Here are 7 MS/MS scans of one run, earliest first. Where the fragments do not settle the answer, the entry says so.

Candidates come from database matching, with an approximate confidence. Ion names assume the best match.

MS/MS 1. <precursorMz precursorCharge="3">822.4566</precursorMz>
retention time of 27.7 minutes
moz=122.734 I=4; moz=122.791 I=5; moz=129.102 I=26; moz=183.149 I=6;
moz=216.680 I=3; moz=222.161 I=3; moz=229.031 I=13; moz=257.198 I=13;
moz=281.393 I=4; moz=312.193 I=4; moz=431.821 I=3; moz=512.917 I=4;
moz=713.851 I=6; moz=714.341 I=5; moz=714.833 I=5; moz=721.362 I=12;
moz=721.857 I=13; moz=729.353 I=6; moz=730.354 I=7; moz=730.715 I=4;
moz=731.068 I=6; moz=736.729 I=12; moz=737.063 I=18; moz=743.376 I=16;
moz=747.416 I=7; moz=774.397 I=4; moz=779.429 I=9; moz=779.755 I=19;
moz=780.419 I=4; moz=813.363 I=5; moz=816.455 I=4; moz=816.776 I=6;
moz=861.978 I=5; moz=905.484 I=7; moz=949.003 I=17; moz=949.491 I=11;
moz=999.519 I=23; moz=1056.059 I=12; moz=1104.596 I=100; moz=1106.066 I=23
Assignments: y14^2 = 747.42, y17^2 +SAA = 861.98, y18^2 +S = 905.48, y19^2 +S = 949.00, y20^2 +T = 999.52, y21^2 +L = 1056.06, y22^2 +P = 1104.60, y22^3 = 736.73, y23^3 +K = 779.43, b2 +KK = 257.20, b2^2 = 129.10, precursor-NH3^3 = 816.46, int(PLT) = 312.19, y22^3+i = 737.06
Suggested sequence: KKPLTSSSAAPQRPISTQRTAAAP with an M+1 precursor [90%]
Neutral mass: 2464.348 Da (M+1 peak); Residues the ladder does not order: S8-A10, P11-P24

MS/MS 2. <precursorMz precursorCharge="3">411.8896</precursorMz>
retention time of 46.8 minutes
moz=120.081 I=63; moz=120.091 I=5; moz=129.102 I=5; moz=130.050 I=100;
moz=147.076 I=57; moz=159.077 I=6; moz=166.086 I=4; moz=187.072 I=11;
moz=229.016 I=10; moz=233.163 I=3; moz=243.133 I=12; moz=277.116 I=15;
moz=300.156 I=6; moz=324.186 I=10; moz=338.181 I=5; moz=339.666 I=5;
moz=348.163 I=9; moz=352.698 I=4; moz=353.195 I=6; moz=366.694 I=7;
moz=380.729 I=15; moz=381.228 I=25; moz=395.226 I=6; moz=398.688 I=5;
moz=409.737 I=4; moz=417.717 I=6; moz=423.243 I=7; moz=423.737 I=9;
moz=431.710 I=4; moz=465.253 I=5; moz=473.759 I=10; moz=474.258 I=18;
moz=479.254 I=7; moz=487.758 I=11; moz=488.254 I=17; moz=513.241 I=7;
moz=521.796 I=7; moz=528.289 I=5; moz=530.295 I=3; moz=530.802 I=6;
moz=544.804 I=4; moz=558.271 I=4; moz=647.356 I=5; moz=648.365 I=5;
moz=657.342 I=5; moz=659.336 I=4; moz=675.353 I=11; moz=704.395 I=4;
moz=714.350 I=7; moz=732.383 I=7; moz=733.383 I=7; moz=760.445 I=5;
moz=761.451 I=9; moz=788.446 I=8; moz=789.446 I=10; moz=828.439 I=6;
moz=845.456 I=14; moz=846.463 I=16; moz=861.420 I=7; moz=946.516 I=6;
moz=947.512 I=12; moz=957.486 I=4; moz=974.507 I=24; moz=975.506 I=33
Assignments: y1 +Q = 147.08, b4 = 528.29, b5 +F = 675.35, b5^2 = 338.18, b6 +L = 788.45, b7 +G = 845.46, b7^2 = 423.24, b8 +E = 974.51, b8^2 = 487.76, y1-NH3 = 130.05, y2-NH3 = 243.13, b5-H2O = 657.34, b7-NH3 = 828.44, b8-NH3 = 957.49, a6 = 760.45, a8 = 946.52, int(GE-CO) = 159.08, int(GE) = 187.07, int(EF) = 277.12, int(LGE) = 300.16, F immonium = 120.08
Suggested sequence: KRNEFLGELQ [99%]
Neutral mass: 1232.647 Da; Residues the ladder does not order: K1-E4

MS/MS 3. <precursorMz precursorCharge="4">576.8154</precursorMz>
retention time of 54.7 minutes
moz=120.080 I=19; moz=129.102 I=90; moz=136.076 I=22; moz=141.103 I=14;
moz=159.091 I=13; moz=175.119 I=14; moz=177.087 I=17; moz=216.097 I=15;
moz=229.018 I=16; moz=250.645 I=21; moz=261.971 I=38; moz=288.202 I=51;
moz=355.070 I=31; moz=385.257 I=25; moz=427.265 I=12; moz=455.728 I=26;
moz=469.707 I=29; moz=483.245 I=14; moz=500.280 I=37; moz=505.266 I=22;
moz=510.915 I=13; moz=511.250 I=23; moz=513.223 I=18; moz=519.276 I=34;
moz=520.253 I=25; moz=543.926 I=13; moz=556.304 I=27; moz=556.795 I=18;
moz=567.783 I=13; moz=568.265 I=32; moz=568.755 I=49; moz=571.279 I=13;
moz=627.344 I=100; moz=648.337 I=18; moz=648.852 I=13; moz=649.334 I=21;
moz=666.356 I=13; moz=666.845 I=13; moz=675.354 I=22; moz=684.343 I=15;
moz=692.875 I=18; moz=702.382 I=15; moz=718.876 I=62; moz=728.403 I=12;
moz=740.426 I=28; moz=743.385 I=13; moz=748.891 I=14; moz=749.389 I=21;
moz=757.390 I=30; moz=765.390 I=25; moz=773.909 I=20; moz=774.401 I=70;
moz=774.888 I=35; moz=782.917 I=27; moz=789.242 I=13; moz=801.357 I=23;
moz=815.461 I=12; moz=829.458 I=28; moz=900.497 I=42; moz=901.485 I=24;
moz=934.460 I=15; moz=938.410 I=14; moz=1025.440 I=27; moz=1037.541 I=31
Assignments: y1 +R = 175.12, y2 +L = 288.20, y3 +P = 385.26, y6 +SQQ = 728.40, y7 +T = 829.46, y8 +A = 900.50, y9 +H = 1037.54, y9^2 = 519.28, y13^2 = 718.88, y14^2 +Q = 782.92, b4 = 427.27, b5 +E = 556.30, b6 +A = 627.34, b7 +L = 740.43, y12-H2O^2 = 666.36, y12-NH3^2 = 666.85, y14-H2O^2 = 773.91, y14-NH3^2 = 774.40, b2-H2O^2 = 120.08
Suggested sequence: [Carbamidomethyl]-KAAVEALQSQALHATSQQPLR [15%]; KAAVE[Carbamidomethyl]ALQSQALHATSQQPLR [10%]; K[Carbamidomethyl]AAVEALQSQALHATSQQPLR [5%]; something else [70%]
Same sequence; the site is what is uncertain.
Neutral mass: 2303.232 Da

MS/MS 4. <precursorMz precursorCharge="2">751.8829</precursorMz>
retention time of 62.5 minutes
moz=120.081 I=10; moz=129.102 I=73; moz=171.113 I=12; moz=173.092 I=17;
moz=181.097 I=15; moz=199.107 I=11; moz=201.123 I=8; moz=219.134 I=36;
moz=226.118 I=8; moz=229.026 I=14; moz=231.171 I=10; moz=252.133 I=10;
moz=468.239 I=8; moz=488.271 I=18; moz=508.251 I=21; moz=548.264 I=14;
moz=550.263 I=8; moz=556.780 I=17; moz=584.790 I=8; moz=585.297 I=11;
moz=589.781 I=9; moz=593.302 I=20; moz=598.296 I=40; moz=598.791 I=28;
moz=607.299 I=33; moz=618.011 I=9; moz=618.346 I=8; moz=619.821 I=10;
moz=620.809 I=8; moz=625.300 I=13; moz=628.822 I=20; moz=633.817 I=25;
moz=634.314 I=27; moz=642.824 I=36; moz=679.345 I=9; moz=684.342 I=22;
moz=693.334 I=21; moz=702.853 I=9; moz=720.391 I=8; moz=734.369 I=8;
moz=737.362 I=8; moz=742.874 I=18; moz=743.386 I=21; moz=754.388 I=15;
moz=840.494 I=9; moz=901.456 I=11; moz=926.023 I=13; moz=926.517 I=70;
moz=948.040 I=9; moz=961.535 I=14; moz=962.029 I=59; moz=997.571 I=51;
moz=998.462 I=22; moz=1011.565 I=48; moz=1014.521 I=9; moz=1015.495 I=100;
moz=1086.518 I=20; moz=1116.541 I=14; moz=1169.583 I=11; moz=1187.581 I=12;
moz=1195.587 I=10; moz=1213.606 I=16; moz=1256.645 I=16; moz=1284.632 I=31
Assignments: y2 +TV = 219.13, y5 +PTA = 488.27, b2 +KN[Ammonia-loss] = 226.12, b7 = 754.39, b8 +F = 901.46, b9 +N = 1015.50, b9^2 = 508.25, b10^2 +P = 556.78, b11 +T = 1213.61, b11^2 = 607.30, b12 +A = 1284.63, b12^2 = 642.82, b13^2 +T = 693.33, y2-H2O = 201.12, y6-NH3 = 585.30, b7-NH3 = 737.36, b9-NH3 = 998.46, b10-NH3^2 = 548.26, b11-H2O = 1195.59, b11-H2O^2 = 598.30, b11-NH3^2 = 598.79, b12-H2O^2 = 633.82, b12-NH3^2 = 634.31, b13-H2O^2 = 684.34, a12 = 1256.65, precursor-H2O^2 = 742.87, int(GL) = 171.11, int(TA) = 173.09, int(PT-H2O) = 181.10, int(PT) = 199.11, F immonium = 120.08
Suggested sequence: KN[Ammonia-loss]GLSRDFNPTATV [65%]; something else [35%]
Neutral mass: 1501.751 Da

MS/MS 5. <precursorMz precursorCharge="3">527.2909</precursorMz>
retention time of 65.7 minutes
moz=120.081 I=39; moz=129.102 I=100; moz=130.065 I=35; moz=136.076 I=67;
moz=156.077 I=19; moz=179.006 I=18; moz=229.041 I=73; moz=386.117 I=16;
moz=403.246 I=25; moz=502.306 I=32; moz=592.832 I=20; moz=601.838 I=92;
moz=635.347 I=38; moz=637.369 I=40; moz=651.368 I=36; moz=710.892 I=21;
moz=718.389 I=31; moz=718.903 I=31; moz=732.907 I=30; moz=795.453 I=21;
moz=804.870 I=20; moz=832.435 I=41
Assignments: y5 = 635.35, b3 +RFV = 403.25, b4 +V = 502.31, b6 +TD = 718.39, b8 +GG = 832.44, b11^2 +ITR = 601.84, b12^2 +V = 651.37, b13^2 +Y = 732.91, b11-H2O^2 = 592.83, F immonium = 120.08, Y immonium = 136.08
Suggested sequence: RFVVTDGGITRVYP [99%]
Neutral mass: 1578.851 Da; Residues the ladder does not order: R1-V3, T5-D6, T10-R11

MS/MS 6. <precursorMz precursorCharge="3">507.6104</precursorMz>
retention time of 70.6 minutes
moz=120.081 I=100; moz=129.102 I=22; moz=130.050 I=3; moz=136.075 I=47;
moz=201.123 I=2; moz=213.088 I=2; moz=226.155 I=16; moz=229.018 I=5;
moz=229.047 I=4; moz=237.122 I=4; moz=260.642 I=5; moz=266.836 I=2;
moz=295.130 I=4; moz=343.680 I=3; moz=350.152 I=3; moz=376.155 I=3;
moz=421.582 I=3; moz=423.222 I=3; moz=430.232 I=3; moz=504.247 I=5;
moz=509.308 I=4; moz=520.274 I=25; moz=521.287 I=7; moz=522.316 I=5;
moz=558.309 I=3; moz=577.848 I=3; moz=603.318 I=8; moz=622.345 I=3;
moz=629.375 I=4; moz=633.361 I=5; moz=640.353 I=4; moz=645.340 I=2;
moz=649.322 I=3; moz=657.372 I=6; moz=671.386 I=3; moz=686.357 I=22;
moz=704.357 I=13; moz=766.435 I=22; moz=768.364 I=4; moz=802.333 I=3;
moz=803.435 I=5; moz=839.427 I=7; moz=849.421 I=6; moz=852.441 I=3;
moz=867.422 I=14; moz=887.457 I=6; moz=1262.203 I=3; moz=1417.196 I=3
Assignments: y2 +FE = 295.13, y3 +K = 423.22, y4 +P = 520.27, y4^2 = 260.64, y5 +L = 633.36, y7 +SE = 849.42, b2^2 +KK = 129.10, b4 +WD = 558.31, b5 +L = 671.39, b7 +SE = 887.46, y1-H2O = 130.05, int(LS) = 201.12, int(PK) = 226.16, F immonium = 120.08
Suggested sequence: KKWDLSELPKFE with an M+1 precursor [99%]
Neutral mass: 1519.809 Da (M+1 peak); Residues the ladder does not order: W3-D4, S6-E7, F11-E12

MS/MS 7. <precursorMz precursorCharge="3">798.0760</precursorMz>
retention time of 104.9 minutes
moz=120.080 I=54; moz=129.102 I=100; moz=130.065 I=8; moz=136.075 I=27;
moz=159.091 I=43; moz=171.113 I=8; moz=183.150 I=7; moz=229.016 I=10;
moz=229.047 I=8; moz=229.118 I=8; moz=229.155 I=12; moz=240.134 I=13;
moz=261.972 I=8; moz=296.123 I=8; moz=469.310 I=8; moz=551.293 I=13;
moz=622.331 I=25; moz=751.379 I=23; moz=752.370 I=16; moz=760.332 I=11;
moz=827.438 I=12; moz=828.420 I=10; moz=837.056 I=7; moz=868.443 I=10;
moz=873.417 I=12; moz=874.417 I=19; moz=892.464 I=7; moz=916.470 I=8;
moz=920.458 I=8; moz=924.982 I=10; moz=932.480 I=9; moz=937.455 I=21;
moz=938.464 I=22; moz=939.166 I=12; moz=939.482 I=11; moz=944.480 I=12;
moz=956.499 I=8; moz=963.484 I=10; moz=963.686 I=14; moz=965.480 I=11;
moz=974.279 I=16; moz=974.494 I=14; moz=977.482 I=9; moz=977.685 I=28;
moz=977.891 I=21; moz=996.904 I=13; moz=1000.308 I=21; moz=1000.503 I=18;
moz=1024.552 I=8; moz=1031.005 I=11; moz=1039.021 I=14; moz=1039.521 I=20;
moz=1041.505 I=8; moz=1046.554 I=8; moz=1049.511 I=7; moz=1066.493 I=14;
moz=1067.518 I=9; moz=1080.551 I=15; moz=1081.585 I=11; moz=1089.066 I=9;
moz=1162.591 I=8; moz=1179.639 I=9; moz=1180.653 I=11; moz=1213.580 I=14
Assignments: y5 = 551.29, y6 +A = 622.33, y7 +E = 751.38, y8 +W = 937.46, y9 +E = 1066.49, y10 +F = 1213.58, b4 = 469.31, b7 +WN[Deamidated]G = 827.44, b11 = 1179.64, b2-NH3 = 240.13, b2-H2O^2 = 120.08, W immonium = 159.09, y8+i = 938.46
Suggested sequence: KQIVWN[Deamidated]GPVGVFEWEAFARGT [85%]; something else [15%]
Neutral mass: 2391.206 Da; Residues the ladder does not order: K1-V4, W5-G7, P8-V11, F17-T21

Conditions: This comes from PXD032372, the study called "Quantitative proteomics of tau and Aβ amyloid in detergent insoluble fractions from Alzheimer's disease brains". Taxon: Homo sapiens. The sample: material: frontal cortex; clinical group: Alzheimer's disease. Protease: Lys-N. Precursors were fragmented using HCD; instrument: Orbitrap Eclipse.